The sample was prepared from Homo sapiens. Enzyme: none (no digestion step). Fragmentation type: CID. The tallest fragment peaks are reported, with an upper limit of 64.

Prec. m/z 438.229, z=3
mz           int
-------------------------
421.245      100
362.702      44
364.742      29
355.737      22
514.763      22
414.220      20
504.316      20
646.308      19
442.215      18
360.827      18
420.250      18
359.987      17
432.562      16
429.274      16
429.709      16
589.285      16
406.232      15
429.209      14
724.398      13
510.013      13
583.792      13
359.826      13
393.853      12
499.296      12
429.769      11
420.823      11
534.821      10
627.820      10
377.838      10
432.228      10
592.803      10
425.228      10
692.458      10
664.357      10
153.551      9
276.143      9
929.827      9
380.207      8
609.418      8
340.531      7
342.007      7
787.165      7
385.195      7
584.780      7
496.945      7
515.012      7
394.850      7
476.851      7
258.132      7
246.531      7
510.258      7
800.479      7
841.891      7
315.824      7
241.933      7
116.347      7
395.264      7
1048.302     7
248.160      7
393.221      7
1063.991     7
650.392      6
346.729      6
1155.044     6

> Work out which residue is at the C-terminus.
The residue is lysine (K).

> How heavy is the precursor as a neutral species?
1311.665 Da, the result of (m/z minus 1.00728) times 3.

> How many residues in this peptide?
Peptide length = 13 residues.

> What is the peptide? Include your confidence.
RGGGGGFGYQKTK
Certainty: 99%

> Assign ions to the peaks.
[(362.702, "y6²⁺"), (414.220, "a6"), (504.316, "y4"), (646.308, "b8"), (442.215, "b6"), (432.562, "prec-NH3³⁺"), (589.285, "b7"), (724.398, "y6"), (583.792, "b12²⁺"), (432.228, "prec-H2O³⁺"), (385.195, "b5"), (248.160, "y2")]

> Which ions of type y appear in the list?
y2, y4 and y6.